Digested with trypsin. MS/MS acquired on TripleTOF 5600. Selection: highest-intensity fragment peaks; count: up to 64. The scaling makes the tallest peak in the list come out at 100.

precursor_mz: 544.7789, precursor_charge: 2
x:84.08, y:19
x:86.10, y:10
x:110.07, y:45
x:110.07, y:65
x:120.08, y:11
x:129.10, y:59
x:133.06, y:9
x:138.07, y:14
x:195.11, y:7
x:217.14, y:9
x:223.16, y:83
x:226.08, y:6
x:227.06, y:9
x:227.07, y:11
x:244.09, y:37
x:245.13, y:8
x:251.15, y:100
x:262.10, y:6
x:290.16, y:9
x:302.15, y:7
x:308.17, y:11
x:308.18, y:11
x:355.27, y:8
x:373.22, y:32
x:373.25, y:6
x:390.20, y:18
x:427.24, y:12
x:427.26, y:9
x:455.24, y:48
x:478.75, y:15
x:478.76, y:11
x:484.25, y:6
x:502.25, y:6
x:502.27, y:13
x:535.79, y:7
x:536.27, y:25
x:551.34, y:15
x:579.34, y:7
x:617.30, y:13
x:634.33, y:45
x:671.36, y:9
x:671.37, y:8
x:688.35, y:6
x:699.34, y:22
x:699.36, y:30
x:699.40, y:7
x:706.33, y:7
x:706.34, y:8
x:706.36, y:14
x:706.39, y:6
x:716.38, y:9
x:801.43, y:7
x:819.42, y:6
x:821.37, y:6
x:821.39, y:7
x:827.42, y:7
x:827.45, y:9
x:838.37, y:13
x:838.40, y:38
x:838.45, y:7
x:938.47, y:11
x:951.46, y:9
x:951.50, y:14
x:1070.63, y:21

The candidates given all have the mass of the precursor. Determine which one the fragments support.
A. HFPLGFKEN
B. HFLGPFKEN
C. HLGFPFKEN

C

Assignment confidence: 99%
Annotated peaks: 86.10 [immonium L/I], 110.07 [immonium H], 120.08 [immonium F], 133.06 [y1+], 223.16 [a2+], 244.09 [y2-H2O+], 245.13 [int. FP], 251.15 [b2+], 262.10 [y2+], 290.16 [b3-H2O+], 302.15 [int. GFP], 308.17 [b3+], 373.22 [int. PFK], 390.20 [y3+], 455.24 [b4+], 478.75 [b8++], 502.27 [int. PFKE], 536.27 [prec-NH3++], 617.30 [y5-NH3+], 634.33 [y5+], 699.36 [b6+], 821.39 [y7-NH3+], 827.45 [b7+], 838.40 [y7+], 951.50 [y8+]